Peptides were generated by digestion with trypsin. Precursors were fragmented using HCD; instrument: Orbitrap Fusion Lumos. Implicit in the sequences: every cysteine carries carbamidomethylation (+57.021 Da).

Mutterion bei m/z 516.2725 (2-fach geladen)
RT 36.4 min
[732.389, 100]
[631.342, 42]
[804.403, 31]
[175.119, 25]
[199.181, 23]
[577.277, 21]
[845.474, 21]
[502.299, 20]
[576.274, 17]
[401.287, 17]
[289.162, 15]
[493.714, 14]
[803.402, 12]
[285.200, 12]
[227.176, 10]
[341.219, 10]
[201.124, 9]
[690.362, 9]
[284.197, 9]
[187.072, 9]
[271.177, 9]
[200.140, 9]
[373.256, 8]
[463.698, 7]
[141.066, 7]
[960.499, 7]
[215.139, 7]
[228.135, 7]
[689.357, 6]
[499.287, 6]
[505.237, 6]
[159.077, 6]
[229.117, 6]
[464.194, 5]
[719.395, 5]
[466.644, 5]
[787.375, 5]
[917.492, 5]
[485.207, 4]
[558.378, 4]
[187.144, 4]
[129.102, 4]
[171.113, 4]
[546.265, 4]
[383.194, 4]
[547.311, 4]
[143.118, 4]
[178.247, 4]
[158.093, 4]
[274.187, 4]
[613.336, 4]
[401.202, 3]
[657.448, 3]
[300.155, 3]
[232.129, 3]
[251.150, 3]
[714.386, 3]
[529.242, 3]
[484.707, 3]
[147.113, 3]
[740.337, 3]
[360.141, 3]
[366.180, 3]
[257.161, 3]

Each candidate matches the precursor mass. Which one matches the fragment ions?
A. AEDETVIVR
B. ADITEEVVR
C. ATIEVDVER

B: ADITEEVVR. For the b and y ions, the match counts are 3 for A, 11 for B and 2 for C.

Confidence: very strong
Matched peaks: 158.093 -> y1-NH3 | 159.077 -> a2 | 175.119 -> y1 | 187.072 -> b2 | 187.144 -> int IT-CO | 201.124 -> int DI-CO | 215.139 -> int IT | 229.117 -> int DI | 257.161 -> y2-NH3 | 274.187 -> y2 | 300.155 -> b3 | 360.141 -> int TEE | 373.256 -> y3 | 383.194 -> b4-H2O | 401.202 -> b4 | 502.299 -> y4 | 613.336 -> y5-H2O | 631.342 -> y5 | 732.389 -> y6 | 845.474 -> y7 | 960.499 -> y8